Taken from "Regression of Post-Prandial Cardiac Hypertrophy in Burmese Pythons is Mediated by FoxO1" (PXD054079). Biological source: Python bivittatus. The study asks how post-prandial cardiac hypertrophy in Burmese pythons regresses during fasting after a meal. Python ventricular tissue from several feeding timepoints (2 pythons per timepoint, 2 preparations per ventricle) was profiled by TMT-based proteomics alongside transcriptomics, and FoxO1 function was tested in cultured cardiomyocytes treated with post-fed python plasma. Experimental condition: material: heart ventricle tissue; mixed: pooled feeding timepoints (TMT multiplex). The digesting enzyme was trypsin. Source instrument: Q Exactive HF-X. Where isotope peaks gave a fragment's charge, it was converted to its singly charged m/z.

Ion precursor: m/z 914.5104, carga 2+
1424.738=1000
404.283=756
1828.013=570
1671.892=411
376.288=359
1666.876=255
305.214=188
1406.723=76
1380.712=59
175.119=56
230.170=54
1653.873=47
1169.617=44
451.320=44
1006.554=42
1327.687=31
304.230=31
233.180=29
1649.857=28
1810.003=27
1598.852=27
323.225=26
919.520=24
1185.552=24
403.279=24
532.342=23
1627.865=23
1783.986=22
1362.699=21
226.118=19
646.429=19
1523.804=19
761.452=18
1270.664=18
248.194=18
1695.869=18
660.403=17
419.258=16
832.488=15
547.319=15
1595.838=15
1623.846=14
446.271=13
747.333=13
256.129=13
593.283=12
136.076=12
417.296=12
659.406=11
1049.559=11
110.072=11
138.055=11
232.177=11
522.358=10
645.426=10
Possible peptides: {"[TMTpro]-VPGTYSSATLTGLTR": "99%"}
Mods: a TMTpro tag on the N-terminus
Elemental formula: C74[13C]7H135N19[15N]2O26
Calculated mass: 1827.0063 Da
Mass error: -0.0 ppm
Share of listed intensity explained: 70%
Bonds covered: 12 of 14
Measured neutral mass: 1827.006 Da
Order taken from the database: G12-T14
Peak assignments: {"175.119": "y1+", "446.271": "y4+", "547.319": "y5+", "660.403": "y6+", "761.452": "y7+", "832.488": "y8+", "919.520": "y9+", "1006.554": "y10+", "1169.617": "y11+", "1270.664": "y12+", "1327.687": "y13+", "1424.738": "y14+", "404.283": "b1+", "659.406": "b4+", "1406.723": "y14-H2O+", "1049.559": "b8-H2O+", "376.288": "a1+", "1828.013": "prec+", "256.129": "PGT internal", "136.076": "Imm-Y", "305.214": "cleaved tag"}